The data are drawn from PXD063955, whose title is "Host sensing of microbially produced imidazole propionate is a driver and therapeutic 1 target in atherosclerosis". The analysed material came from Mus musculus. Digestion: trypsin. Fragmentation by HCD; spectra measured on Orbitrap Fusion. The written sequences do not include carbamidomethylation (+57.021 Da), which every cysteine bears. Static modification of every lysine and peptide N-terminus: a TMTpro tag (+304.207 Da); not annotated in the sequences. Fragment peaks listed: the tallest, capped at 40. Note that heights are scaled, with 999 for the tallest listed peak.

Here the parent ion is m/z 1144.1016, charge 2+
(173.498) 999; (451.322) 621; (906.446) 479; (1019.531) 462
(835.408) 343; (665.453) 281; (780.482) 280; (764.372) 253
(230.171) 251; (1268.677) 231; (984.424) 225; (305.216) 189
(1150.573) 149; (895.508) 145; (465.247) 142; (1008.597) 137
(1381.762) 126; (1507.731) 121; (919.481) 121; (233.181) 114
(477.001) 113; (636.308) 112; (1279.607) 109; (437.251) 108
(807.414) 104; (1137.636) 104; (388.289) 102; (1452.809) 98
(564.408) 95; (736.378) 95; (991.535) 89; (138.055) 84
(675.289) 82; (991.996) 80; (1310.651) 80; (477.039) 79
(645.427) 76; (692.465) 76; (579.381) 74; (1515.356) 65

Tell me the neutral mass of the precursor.
Multiplying (m/z − 1.00728) by 2 gives a neutral mass of 2286.189 Da.

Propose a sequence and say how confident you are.
CGNQAAIMELDDTLK
Reliability: almost certain, 99%

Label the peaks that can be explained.
451.322 (y(1) +K), 564.408 (y(2) +L), 665.453 (y(3) +T), 780.482 (y(4) +D), 895.508 (y(5) +D), 1008.597 (y(6) +L), 1137.636 (y(7) +E), 1268.677 (y(8) +M), 1381.762 (y(9) +I), 1452.809 (y(10) +A), 465.247 (b(1) +C), 636.308 (b(3) +GN), 764.372 (b(4) +Q), 835.408 (b(5) +A), 906.446 (b(6) +A), 1019.531 (b(7) +I), 1150.573 (b(8) +M), 1279.607 (b(9) +E), 1507.731 (b(11) +LD), 437.251 (a(1)), 736.378 (a(4)), 807.414 (a(5)), 991.535 (a(7)), 305.216 (tag ion)